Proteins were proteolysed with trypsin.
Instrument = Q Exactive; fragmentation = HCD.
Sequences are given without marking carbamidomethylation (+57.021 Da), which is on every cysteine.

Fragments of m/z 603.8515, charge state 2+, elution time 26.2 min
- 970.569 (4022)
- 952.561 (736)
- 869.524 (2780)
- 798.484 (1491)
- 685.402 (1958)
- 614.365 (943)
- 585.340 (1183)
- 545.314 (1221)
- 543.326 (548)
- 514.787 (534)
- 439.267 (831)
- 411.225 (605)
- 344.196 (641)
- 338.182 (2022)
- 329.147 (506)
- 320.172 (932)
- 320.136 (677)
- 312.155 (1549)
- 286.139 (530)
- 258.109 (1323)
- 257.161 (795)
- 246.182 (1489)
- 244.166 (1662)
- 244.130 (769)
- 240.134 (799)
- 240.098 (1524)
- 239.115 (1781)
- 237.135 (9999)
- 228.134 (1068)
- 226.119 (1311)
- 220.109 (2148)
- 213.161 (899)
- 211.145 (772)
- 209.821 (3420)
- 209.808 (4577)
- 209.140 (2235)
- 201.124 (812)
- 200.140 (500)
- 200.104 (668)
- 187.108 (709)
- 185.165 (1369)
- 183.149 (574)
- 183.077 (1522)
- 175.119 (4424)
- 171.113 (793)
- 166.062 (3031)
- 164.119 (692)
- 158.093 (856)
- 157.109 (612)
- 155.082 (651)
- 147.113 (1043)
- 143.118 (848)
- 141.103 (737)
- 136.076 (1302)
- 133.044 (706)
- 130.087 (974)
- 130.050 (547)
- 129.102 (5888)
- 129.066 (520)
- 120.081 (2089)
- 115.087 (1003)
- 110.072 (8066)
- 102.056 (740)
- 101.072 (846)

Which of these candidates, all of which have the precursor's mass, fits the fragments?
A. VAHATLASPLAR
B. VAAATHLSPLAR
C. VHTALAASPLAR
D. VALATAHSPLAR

Choice C (VHTALAASPLAR). b and y ions that find a matching peak: 4 for A, 3 for B, 9 for C and 3 for D.

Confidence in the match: near certain
Assigned peaks: [(175.119, "y1 +R"), (543.326, "y5"), (614.365, "y6 +A"), (685.402, "y7 +A"), (798.484, "y8 +L"), (869.524, "y9 +A"), (970.569, "y10 +T"), (237.135, "b2 +VH"), (338.182, "b3 +T"), (157.109, "y1-H2O"), (158.093, "y1-NH3"), (439.267, "y4-NH3"), (952.561, "y10-H2O"), (545.314, "y11-H2O++"), (320.172, "b3-H2O"), (209.140, "a2"), (183.149, "internal-PL-CO"), (211.145, "internal-PL"), (239.115, "internal-HT"), (110.072, "imm H")]